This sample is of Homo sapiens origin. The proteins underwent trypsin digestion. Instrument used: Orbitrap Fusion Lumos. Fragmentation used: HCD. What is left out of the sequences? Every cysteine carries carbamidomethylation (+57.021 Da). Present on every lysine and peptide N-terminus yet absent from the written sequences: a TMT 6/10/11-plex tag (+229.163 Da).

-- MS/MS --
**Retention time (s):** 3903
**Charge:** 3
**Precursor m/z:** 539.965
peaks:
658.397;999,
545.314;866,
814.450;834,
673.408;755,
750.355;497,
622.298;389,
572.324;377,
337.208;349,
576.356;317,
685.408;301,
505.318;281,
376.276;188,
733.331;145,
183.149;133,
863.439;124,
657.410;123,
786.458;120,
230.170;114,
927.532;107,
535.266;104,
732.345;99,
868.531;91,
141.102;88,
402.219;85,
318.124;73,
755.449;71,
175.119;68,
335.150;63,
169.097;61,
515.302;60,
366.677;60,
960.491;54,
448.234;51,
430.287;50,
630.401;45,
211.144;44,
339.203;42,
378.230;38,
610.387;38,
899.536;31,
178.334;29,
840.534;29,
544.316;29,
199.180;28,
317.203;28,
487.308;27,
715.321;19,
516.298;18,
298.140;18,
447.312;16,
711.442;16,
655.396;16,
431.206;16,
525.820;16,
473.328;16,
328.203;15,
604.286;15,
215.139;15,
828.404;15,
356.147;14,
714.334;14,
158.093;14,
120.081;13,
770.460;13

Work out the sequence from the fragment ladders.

Neutral precursor mass: 1616.873 Da, from m/z 539.965 at charge 3+.

y ions in order from the C-terminus, measured from water plus a proton (19.018):
y1 175.119: +156.101 = R
y2 335.150: +160.031 = C(+57.02)
y3 448.234: +113.084 = L/I
y4 535.266: +87.032 = S
y5 622.298: +87.032 = S
y6 750.355: +128.057 = Q
y7 863.439: +113.084 = L/I
y8 960.491: +97.052 = P
Intact peptide (MH+) less the final y ion: 657.39 = an unresolved gap

b ions, from the N-terminus, starting at a proton (1.007):
b1 317.203: +316.196 = S with the terminal +229.16
b2 430.287: +113.084 = L/I
b3 545.314: +115.027 = D
b4 658.397: +113.083 = L/I
b5 755.449: +97.052 = P
b6 868.531: +113.082 = L/I

Match: SIDLPIQSSLCR, calculated mass 1616.876 Da. The steps do not tell L from I, so the letters chosen there are not shown by the ladders.

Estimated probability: 0.99
Peak assignments: y1-17 158.09, y1 175.12, internal LP-28 183.15, internal LP 211.14, tag ion 230.17, b1 317.20, y2-17 318.12, y2 335.15, internal PIQ 339.20, y6-18^2+ 366.68, b2 430.29, y3-17 431.21, y3 448.23, y4 535.27, b3 545.31, y5-18 604.29, y5 622.30, a4 630.40, b4 658.40, y6-18 732.35, y6-17 733.33, y6 750.36, b5 755.45, a6 840.53, y7 863.44, b6 868.53, y8 960.49